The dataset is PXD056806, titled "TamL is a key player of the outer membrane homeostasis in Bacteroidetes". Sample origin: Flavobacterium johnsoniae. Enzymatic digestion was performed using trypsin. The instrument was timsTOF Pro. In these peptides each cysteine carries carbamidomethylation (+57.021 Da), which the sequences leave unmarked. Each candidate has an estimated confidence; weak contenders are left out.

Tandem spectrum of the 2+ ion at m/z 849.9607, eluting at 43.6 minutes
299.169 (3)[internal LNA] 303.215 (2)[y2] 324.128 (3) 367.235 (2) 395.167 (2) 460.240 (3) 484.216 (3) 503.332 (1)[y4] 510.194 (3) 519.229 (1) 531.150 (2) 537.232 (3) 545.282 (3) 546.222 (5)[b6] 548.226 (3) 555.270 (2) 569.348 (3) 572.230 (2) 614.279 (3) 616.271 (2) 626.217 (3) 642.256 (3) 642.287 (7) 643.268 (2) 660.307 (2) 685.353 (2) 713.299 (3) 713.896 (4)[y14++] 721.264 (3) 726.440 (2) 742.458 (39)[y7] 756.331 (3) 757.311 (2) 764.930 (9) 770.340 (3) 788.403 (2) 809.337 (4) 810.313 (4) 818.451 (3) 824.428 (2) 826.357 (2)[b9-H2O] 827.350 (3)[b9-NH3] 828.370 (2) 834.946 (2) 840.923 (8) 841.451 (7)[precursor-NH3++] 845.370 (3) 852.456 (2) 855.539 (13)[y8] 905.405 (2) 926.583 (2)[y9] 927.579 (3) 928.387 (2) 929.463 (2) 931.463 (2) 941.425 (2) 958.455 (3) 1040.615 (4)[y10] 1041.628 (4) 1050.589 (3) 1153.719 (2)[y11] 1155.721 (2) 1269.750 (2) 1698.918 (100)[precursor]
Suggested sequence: GNTGTDLNAIPAASIKR
Conf.: 99%
PTMs: none | Molecular formula: C71H123N23O25 | Intensity explained: 57% | Backbone bonds with an ion: 8 of 16 | From protein: Iron complex outermembrane recepter protein (SAMN05444388_105210, A0A1M5P2F0) | Measured neutral mass: 1697.907 Da | Order not fixed by the main ion series: G1-T3, G4-D6, P11-A13, S14-I15, K16-R17